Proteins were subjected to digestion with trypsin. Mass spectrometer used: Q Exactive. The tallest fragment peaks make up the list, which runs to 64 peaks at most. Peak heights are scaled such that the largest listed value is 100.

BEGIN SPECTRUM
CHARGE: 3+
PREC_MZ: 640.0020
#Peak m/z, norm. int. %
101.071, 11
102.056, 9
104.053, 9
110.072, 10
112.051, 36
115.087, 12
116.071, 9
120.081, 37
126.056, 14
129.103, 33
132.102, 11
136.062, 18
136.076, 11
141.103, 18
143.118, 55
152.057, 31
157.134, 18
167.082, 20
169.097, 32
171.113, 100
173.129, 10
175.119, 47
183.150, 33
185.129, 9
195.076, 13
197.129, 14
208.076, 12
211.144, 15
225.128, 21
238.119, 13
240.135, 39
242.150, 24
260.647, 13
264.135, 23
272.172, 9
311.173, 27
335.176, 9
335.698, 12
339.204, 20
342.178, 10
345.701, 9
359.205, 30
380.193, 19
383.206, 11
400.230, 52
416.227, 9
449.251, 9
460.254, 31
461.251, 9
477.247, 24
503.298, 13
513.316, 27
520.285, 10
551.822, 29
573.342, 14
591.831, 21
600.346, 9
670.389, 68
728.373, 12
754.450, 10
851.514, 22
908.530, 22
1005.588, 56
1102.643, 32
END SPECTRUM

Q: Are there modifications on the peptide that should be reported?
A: Yes, specifically phosphorylation on S8.

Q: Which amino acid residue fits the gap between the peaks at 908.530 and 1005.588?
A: Subtraction gives 97.058, which matches the residue mass of proline (P) (97.053).

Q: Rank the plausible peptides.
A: VAAPAAAS[Phospho]PPPGPLQLPQR (confidence 0.99)

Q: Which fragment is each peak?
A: 101.071 (imm. Q), 141.103 (int AP-CO), 143.118 (a2), 169.097 (int AP), 171.113 (b2), 175.119 (y1), 183.150 (int PL-CO), 211.144 (int PL), 240.135 (int AAP), 242.150 (b3), 311.173 (int AAPA), 339.204 (b4), 383.206 (y3-NH3), 400.230 (y3), 503.298 (y9++), 513.316 (y4), 551.822 (y10++), 591.831 (y11-NH3++), 600.346 (y11++), 670.389 (y13-H3PO4++), 754.450 (y6), 851.514 (y7), 908.530 (y8), 1005.588 (y9), 1102.643 (y10)